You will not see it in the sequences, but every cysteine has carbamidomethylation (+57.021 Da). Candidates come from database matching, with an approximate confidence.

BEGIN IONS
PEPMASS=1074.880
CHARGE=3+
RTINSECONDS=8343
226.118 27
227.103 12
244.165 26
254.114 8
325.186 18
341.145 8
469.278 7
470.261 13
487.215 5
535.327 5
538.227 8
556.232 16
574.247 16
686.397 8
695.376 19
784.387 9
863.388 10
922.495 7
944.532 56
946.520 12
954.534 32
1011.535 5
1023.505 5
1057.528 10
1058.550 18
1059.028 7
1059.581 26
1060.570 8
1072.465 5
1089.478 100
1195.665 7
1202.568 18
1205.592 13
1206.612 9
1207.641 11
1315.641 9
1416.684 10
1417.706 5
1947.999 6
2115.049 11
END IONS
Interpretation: SPSSSQPLPQVPAPAQSQTQFHVQPQPQ(+0.98)PK - 0.65; SPSSSQPLPQVPAPAQSQTQFHVQPQ(+0.98)PQPK - 0.25
These differ only in where the modification sits.
Protein: Zyxin (ZYX, Q15942); Protein's organism: Homo sapiens; Neutral mass: 3221.618 Da
Peak identities, taking the likeliest candidate: {"y2": 244.165, "y6": 695.376, "internal PQV": 325.186, "b6": 574.247, "b6-H2O": 556.232, "y4": 470.261, "y19": 2115.049, "b27-H2O 2+": 1416.684, "b8": 784.387, "y10": 1206.612, "b4-H2O": 341.145, "b3-H2O": 254.114, "y8": 922.495, "internal PSSSQ": 487.215, "y12-H2O": 1417.706, "internal PLPQV": 535.327}

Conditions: Sample from Homo sapiens. Sample details: material: eutopic endometrial stromal cells; clinical group: control (no endometriosis); method: SILAC spike-in standard, Q Exactive LC-MS/MS. Digest: trypsin. Fragmented using HCD.